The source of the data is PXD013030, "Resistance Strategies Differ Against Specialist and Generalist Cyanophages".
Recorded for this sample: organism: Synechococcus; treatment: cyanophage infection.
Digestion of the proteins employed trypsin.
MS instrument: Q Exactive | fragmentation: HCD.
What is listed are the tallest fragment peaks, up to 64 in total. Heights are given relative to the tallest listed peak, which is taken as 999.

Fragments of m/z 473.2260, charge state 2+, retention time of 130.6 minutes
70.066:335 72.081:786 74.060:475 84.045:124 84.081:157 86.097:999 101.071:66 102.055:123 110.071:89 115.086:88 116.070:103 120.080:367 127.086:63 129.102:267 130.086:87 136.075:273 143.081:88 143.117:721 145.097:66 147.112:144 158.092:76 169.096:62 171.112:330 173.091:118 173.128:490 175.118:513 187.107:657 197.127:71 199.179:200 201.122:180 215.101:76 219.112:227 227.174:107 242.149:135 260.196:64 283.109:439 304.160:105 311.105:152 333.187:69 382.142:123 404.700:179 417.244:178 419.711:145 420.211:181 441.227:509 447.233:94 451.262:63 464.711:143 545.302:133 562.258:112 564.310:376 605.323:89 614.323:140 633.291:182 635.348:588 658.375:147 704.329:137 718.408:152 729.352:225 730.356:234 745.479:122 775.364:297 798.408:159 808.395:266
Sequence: M[+15.9949]YAFLER, 99%
Elemental formula: C43H64N10O12S
Precursor mass error: -5.4 ppm
Share of listed intensity explained: 36%
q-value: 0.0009
Precursor neutral mass: 944.437 Da
Order not fixed by the main ion series: none
Annotation:
70.066 335 n/a
72.081 786 n/a
74.060 475 n/a
84.045 124 imm(E-H2O)
84.081 157 n/a
86.097 999 imm(L/I)
101.071 66 n/a
102.055 123 imm(E)
110.071 89 n/a
115.086 88 n/a
116.070 103 n/a
120.080 367 imm(F)
127.086 63 n/a
129.102 267 n/a
130.086 87 n/a
136.075 273 imm(Y)
143.081 88 n/a
143.117 721 n/a
145.097 66 n/a
147.112 144 n/a
158.092 76 y1-NH3
169.096 62 n/a
171.112 330 n/a
173.091 118 n/a
173.128 490 n/a
175.118 513 y1
187.107 657 n/a
197.127 71 n/a
199.179 200 n/a
201.122 180 n/a
215.101 76 n/a
219.112 227 n/a
227.174 107 n/a
242.149 135 n/a
260.196 64 n/a
283.109 439 a2
304.160 105 y2
311.105 152 b2
333.187 69 n/a
382.142 123 b3
404.700 179 n/a
417.244 178 y3
419.711 145 n/a
420.211 181 n/a
441.227 509 precursor-CH4SO++
447.233 94 n/a
451.262 63 n/a
464.711 143 precursor-NH3++
545.302 133 n/a
562.258 112 n/a
564.310 376 y4
605.323 89 n/a
614.323 140 n/a
633.291 182 n/a
635.348 588 y5
658.375 147 n/a
704.329 137 n/a
718.408 152 n/a
729.352 225 n/a
730.356 234 n/a
745.479 122 n/a
775.364 297 n/a
798.408 159 y6
808.395 266 n/a